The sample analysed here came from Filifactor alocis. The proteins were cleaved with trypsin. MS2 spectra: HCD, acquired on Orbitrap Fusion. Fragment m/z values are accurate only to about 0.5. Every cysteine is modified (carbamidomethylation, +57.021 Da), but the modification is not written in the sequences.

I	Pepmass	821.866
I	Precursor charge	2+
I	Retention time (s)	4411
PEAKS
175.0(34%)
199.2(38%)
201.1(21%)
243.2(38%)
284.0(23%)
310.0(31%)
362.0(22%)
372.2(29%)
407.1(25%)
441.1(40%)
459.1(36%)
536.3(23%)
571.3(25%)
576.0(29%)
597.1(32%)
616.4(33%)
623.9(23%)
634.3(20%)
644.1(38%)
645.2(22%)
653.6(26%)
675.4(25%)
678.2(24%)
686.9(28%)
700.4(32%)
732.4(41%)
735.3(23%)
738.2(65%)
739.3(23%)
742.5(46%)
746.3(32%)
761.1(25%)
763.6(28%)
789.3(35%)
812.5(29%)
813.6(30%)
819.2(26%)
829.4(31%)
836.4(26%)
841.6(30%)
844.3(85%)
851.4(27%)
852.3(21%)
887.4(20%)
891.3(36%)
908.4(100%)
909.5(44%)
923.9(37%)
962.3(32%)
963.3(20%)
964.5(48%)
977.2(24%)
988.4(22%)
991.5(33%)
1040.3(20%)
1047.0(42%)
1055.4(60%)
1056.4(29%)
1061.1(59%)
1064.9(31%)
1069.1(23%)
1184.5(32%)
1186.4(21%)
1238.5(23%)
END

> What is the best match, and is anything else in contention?
ESLEEFGLSDDM[Oxidation]VR, probability 0.99

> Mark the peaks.
y8 908.4; y6 738.2; y9 1055.4; y8 isotope 909.5; b4-H2O 441.1; b4 459.1; y1 175.0; y10 1184.5; y9 isotope 1056.4; y7 851.4; y4 536.3; y6 isotope 739.3; b6 735.3; y5-NH3 634.3; b8-H2O 887.4

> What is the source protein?
homocysteine desulfhydrase (HMPREF0389_00696, D6GPS3), residues 365 to 378.